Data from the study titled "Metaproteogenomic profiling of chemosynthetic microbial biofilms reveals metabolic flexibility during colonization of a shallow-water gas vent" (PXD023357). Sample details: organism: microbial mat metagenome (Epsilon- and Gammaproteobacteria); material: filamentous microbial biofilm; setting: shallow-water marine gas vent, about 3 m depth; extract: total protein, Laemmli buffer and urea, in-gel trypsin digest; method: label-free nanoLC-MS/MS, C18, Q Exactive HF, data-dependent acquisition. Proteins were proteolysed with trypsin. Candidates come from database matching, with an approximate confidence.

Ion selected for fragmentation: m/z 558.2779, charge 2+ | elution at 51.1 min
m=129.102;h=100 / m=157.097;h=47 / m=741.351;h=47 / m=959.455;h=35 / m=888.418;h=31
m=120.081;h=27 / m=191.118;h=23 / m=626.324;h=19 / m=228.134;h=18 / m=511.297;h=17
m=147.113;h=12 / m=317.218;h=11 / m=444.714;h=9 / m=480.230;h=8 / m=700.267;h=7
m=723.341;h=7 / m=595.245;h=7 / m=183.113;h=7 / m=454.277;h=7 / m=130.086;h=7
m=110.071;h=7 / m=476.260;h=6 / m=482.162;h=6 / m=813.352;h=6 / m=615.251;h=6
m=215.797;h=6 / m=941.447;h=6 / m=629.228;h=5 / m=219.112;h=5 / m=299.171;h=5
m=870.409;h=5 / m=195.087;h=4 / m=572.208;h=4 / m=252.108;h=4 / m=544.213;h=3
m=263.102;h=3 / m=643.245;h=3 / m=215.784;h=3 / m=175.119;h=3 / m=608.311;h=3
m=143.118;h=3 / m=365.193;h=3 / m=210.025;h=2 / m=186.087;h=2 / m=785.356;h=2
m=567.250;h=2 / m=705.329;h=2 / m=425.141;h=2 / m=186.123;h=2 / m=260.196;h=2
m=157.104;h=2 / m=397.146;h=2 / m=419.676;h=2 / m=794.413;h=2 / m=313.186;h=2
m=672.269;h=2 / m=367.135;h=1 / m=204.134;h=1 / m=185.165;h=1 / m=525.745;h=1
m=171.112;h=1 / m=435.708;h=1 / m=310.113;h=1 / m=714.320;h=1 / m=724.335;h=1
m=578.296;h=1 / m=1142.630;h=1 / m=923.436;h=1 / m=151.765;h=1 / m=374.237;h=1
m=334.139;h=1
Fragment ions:
- y1+, 147.113
- y2+, 260.196
- y3+, 317.218
- y4+, 454.277
- y5+, 511.297
- y6+, 626.324
- y7+, 741.351
- y8+, 888.418
- y8++, 444.714
- y9+, 959.455
- y9++, 480.230
- b2+, 157.097
- b3+, 228.134
- y1-NH3+, 130.086
- y6-H2O+, 608.311
- y7-H2O+, 723.341
- y8-H2O+, 870.409
- y8-H2O++, 435.708
- y9-H2O+, 941.447
- b9-H2O++, 419.676
- a2+, 129.102
- internal VA-CO, 143.118
- internal VA, 171.112
- internal AF-CO, 191.118
- internal GH, 195.087
- internal AF, 219.112
- internal GHG, 252.108
- internal FD, 263.102
- internal DGH, 310.113
- internal AFD, 334.139
- internal GHGI, 365.193
- internal DGHG, 367.135
- internal DDGH, 425.141
- immonium H, 110.071
- immonium F, 120.081
Putative IDs:
- GVAFDDGHGIK (99%)
Mods: none
Elemental formula: C49H74N14O16
Mass error: +0.5 ppm